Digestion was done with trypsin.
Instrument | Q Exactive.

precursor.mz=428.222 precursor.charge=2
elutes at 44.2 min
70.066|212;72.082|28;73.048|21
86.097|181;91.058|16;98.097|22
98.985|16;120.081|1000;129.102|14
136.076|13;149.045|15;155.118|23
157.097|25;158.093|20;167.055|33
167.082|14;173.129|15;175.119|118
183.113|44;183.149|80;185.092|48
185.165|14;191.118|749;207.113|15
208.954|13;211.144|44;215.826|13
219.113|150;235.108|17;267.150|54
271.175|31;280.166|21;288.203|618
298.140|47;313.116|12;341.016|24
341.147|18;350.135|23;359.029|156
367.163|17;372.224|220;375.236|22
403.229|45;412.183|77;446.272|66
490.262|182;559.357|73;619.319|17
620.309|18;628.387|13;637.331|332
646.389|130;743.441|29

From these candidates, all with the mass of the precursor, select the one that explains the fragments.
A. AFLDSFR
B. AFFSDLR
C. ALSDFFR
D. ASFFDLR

AFFSDLR, choice B. Matched ions (b and y): 3 for A, 6 for B, 1 for C and 3 for D.

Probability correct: 0.99
Explained peaks:
  120.081 Imm-F
  191.118 a2
  288.203 y2
  637.331 y5
  490.262 y4
  86.097 Imm-L/I
  219.113 b2
  175.119 y1
  403.229 y3
  271.175 y2-17
  350.135 int FSD
  158.093 y1-17
  620.309 y5-17
  235.108 int FS
  619.319 y5-18
  207.113 int FS-28
Another precursor seems to contribute: LPSLASLR [z=2] - b2 211.144, y3 375.236, y4 446.272, y5 559.357, y6 646.389, y7 743.441